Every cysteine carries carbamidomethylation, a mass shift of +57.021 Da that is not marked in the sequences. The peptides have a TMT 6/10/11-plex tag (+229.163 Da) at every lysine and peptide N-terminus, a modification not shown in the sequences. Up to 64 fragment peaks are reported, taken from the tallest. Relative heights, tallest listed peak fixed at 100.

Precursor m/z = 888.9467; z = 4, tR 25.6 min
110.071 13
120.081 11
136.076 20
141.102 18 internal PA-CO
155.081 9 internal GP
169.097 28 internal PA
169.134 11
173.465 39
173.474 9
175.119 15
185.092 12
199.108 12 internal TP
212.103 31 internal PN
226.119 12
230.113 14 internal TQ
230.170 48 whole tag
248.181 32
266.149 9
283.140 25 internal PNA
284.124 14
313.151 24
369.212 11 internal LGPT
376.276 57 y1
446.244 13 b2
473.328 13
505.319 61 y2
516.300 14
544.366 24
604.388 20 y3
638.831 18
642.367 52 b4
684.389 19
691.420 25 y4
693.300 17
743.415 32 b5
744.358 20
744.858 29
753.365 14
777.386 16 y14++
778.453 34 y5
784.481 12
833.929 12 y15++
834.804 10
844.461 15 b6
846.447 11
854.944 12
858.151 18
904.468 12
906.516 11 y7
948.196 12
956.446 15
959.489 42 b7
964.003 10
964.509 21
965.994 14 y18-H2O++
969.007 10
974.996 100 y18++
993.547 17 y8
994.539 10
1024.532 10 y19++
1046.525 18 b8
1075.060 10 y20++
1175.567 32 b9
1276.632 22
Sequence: DTPVTTDSETQTVPNALGPTPADSGASSVEK with a sodium ion in place of a proton (+21.982 Da); the site is not settled
Certainty: good
Other contenders: n/a
Protein match: Major facilitator superfamily (MFS) profile domain-containing protein (CTHT_0040870, G0SA36) | Protein positions: 8-38 | Species: Chaetomium thermophilum

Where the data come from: The sample material stems from Thermochaetoides thermophila. Sample details: strain: CGMCC 3.17990; material: mycelium; medium: CCM medium; time: 3 days growth; temperature: 30, 50 and 55 °C mixed in one TMT set; fraction: 2. The peptides come from proteins digested with trypsin. Spectra were recorded on Q Exactive Plus using HCD fragmentation.